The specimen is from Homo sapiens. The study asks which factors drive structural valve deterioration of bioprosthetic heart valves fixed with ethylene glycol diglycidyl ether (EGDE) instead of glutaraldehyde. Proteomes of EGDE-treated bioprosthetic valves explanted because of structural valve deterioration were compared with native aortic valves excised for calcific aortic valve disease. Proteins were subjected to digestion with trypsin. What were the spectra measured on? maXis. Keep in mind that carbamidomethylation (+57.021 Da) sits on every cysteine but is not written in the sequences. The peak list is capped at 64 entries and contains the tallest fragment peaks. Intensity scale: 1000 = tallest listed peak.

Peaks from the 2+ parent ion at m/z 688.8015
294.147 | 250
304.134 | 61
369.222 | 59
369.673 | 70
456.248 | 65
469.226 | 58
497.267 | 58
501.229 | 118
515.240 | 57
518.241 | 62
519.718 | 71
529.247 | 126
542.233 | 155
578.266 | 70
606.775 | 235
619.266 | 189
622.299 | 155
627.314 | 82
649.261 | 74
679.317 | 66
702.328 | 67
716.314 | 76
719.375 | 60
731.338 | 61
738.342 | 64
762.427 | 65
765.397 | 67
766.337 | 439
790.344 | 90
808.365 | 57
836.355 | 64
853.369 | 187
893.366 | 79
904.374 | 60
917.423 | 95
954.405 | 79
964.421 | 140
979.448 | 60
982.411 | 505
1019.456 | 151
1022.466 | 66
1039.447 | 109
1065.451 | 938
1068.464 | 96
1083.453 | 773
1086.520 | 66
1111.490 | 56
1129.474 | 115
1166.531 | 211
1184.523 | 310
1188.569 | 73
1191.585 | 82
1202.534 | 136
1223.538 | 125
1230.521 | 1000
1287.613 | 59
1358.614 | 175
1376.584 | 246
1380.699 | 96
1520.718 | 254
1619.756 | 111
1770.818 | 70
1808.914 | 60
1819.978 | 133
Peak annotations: 294.147 [y2], 542.233 [b8++], 606.775 [y9-NH3++], 619.266 [b4], 738.342 [a5], 766.337 [b5], 853.369 [b6], 982.411 [b7], 1019.456 [b8-CH4SO], 1065.451 [b8-H2O], 1083.453 [b8], 1166.531 [b9-CH4SO], 1202.534 [a9], 1230.521 [b9]
Ranked matches:
#1 M(+15.99)REWFSETFQ - tentative
#2 MREW(+15.99)FSETFQ - tentative
The fragments leave the site open.
From protein: Apolipoprotein C-I (APOC1, P02654); Protein positions: 64-73; Protein's organism: Homo sapiens; Neutral mass: 1375.588 Da